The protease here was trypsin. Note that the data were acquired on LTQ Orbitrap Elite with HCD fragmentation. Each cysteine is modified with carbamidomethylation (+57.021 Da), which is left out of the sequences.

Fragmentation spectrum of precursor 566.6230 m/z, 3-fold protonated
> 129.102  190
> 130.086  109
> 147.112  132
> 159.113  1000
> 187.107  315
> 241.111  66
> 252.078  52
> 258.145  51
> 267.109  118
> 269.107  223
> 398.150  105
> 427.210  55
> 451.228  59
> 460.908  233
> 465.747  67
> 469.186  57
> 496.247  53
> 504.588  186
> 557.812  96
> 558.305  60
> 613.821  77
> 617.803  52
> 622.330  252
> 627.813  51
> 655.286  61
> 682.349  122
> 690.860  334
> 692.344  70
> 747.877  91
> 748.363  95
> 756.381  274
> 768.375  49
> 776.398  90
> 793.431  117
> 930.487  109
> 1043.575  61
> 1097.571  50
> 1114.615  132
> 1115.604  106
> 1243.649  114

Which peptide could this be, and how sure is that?
SVMHEALHNRFTQK - 0.99

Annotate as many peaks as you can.
y1-H2O (129.10), y1-NH3 (130.09), y1 (147.11), a2 (159.11), b2 (187.11), int. MH-CO (241.11), y2-NH3 (258.15), int. HE (267.11), int. MH (269.11), int. MHE (398.15), int. HEAL (451.23), y11(3+) (460.91), y7(2+) (465.75), int. MHEA (469.19), y12(3+) (504.59), y9(2+) (557.81), y10-NH3(2+) (613.82), y10(2+) (622.33), b6 (655.29), y11-NH3(2+) (682.35), y11(2+) (690.86), y12-NH3(2+) (747.88), y12(2+) (756.38), b7 (768.38), y6-NH3 (776.40), y6 (793.43), y7 (930.49), y8 (1043.58), y9-NH3 (1097.57), y9 (1114.62), y10 (1243.65)